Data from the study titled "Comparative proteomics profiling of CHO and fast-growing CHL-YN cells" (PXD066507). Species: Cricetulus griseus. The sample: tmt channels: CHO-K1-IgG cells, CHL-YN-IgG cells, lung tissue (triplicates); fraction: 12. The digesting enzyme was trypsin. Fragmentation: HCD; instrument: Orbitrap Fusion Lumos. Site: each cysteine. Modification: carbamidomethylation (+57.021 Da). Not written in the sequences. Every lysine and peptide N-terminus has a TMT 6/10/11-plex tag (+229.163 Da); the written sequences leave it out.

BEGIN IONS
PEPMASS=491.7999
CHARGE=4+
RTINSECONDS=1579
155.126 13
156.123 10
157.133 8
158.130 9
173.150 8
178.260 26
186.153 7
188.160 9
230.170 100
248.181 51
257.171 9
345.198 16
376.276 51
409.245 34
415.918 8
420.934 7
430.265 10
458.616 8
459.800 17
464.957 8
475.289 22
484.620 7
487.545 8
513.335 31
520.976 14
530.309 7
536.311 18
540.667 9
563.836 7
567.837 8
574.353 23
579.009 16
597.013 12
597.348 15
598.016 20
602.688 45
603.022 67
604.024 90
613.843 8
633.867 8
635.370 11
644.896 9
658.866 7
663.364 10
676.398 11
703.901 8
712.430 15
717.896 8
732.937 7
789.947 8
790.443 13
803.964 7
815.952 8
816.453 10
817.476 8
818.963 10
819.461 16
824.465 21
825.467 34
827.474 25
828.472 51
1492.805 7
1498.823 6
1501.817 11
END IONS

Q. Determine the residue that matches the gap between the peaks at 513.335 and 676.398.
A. A residue mass of 163.063, that of tyrosine (Y), matches the observed gap of 163.063.

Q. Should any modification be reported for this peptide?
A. No.

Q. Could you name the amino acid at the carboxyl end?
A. Lysine, K.

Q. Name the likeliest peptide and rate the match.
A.
#1 DKDKNYHK (confidence 99%)

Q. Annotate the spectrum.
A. cleaved tag (230.170); y2^2 (257.171); b1 (345.198); y1 (376.276); b3^2 (409.245); b5^3 (430.265); b6^3 (484.620); prec-NH3^4 (487.545); y2 (513.335); b7^3 (530.309); y7^3 (540.667); y5^2 (574.353); KNY internal (635.370); b5^2 (644.896); y3 (676.398); y4 (790.443); b3 (817.476)